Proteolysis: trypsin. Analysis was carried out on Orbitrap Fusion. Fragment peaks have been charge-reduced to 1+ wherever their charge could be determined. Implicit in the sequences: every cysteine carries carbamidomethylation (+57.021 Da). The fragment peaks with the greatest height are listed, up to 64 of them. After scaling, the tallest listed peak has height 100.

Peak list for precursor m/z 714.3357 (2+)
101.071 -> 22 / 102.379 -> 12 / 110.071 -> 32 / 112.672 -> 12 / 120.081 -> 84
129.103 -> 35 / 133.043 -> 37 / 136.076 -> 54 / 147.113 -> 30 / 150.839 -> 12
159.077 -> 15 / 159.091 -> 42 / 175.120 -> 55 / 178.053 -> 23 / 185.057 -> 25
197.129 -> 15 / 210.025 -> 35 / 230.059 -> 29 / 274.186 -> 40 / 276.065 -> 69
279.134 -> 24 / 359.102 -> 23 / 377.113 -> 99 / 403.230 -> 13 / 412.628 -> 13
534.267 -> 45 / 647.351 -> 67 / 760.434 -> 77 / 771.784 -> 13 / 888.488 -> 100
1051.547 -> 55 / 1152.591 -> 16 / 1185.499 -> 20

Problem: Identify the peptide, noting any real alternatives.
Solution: CDTYQLIMEVR
P(correct): 99%

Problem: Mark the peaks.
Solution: 888.488 (y7); 377.113 (b3); 760.434 (y6); 276.065 (b2); 647.351 (y5); 1051.547 (y8); 175.120 (y1); 136.076 (imm Y); 534.267 (y4); 274.186 (y2); 133.043 (a1); 359.102 (b3-18); 101.071 (imm Q); 1152.591 (y9); 403.230 (y3)

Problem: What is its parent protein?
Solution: Desmocollin-1 (DSC1, Q08554), residues 315 to 325.